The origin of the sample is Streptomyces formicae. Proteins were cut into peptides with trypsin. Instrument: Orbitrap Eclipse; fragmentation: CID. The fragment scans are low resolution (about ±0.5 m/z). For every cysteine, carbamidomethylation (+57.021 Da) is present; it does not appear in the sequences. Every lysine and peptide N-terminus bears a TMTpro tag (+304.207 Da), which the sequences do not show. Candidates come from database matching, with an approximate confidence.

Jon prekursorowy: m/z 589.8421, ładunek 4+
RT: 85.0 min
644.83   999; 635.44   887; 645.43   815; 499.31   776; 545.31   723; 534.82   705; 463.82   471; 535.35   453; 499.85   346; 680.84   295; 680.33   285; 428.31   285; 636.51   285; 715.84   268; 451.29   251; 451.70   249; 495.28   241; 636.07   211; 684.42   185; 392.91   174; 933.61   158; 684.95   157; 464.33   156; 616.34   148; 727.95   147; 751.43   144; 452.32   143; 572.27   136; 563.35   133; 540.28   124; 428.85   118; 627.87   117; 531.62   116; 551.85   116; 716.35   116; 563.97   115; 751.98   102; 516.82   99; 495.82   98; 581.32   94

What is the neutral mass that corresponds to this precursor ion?
Neutral mass: 2355.339 Da; formula: (m/z − 1.00728) × 4.

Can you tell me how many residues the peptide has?
It has 19 residues.

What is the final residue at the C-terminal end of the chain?
Lysine (K).

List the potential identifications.
1. LLPGVAAAAGELSAHGGEK, almost certain

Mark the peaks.
644.83 → y10^2
534.82 → b9^2
680.84 → y11^2
715.84 → y12^2
451.29 → y1
684.42 → b12^2
616.34 → y9^2
727.95 → b13^2
751.43 → y13^2
563.35 → b10^2 or y2-17
627.87 → b11^2

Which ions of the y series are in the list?
y1, y9, y10, y11, y12 and y13.

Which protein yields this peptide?
Arginine biosynthesis bifunctional protein ArgJ (argJ, A0A291Q4D9), residues 122 to 140.

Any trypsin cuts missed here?
No, none.

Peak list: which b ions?
b9, b11, b12 and b13.